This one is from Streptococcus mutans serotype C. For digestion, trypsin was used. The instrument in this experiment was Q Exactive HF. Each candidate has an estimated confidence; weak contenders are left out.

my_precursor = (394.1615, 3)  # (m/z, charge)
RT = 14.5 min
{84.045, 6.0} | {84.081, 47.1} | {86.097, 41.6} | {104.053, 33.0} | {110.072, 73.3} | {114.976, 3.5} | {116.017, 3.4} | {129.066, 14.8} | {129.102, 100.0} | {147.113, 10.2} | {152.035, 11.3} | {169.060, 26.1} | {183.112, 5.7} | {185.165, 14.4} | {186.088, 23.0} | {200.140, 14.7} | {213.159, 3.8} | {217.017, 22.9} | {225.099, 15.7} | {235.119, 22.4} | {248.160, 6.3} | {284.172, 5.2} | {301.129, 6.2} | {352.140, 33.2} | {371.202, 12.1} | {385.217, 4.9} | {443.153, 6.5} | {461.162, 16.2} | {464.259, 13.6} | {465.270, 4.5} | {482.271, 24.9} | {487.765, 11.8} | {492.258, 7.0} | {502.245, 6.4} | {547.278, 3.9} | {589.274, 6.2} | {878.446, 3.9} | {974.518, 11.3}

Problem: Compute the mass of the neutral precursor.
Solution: Neutral mass: 1179.463 Da; formula: (m/z − 1.00728) × 3.

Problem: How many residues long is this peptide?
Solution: Residue count: 9.

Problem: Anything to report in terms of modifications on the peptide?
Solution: Yes, the following: carbamidomethylation on C3.

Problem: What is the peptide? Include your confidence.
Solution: HYC[Carbamidomethyl]MSMSHK - confident

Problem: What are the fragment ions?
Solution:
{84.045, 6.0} n/a | {84.081, 47.1} immonium K-NH3 | {86.097, 41.6} n/a | {104.053, 33.0} immonium M | {110.072, 73.3} immonium H | {114.976, 3.5} n/a | {116.017, 3.4} n/a | {129.066, 14.8} n/a | {129.102, 100.0} y1-H2O | {147.113, 10.2} y1 | {152.035, 11.3} n/a | {169.060, 26.1} n/a | {183.112, 5.7} n/a | {185.165, 14.4} n/a | {186.088, 23.0} n/a | {200.140, 14.7} n/a | {213.159, 3.8} n/a | {217.017, 22.9} n/a | {225.099, 15.7} n/a | {235.119, 22.4} n/a | {248.160, 6.3} n/a | {284.172, 5.2} y2 | {301.129, 6.2} b2 | {352.140, 33.2} n/a | {371.202, 12.1} y3 | {385.217, 4.9} n/a | {443.153, 6.5} b3-H2O | {461.162, 16.2} b3 | {464.259, 13.6} n/a | {465.270, 4.5} n/a | {482.271, 24.9} n/a | {487.765, 11.8} n/a | {492.258, 7.0} n/a | {502.245, 6.4} y4 | {547.278, 3.9} n/a | {589.274, 6.2} y5 | {878.446, 3.9} n/a | {974.518, 11.3} n/a

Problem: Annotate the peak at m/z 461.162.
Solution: m/z 461.162 is assigned as b3, that is, the first 3 residues (HYC), charge 1+.